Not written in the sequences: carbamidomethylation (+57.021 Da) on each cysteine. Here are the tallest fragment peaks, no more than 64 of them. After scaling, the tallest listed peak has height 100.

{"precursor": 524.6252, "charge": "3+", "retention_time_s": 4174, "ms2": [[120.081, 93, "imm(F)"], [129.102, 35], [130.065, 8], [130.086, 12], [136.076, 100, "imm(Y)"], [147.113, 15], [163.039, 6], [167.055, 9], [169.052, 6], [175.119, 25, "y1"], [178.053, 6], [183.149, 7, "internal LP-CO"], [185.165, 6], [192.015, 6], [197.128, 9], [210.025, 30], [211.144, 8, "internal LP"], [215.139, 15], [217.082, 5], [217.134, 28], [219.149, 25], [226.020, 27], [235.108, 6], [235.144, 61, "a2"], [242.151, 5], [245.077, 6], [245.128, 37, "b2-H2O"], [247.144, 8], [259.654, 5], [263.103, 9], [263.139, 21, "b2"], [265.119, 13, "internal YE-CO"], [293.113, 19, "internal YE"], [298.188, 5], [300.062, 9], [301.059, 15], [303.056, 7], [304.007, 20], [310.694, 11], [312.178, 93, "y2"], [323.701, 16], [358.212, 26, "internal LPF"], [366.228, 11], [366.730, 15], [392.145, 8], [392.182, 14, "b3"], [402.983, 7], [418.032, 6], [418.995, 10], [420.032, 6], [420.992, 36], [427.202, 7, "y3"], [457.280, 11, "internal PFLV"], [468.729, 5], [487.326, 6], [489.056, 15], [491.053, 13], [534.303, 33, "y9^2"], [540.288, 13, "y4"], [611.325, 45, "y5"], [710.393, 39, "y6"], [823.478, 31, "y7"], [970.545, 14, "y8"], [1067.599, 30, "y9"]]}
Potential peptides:
1. VYELPFLVALDHR, 99%
Modified residues: none
Molecular formula: C75H114N18O19
Calculated monoisotopic mass: 1570.8508 Da
Explained intensity: 59%
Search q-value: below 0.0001
Protein: Diacylglycerol lipase-beta (DAGLB, Q8NCG7)
Protein positions: 353-365
Species: Homo sapiens
Observed mass: 1570.854 Da
Stretches of unproven order: V1-Y2

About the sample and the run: Biological source: Homo sapiens. Sample conditions: material: oocyte (single cell); time: metaphase II; treatment: in vitro maturation. Digestion was done with trypsin. Acquisition details: instrument Q Exactive HF, fragmentation HCD.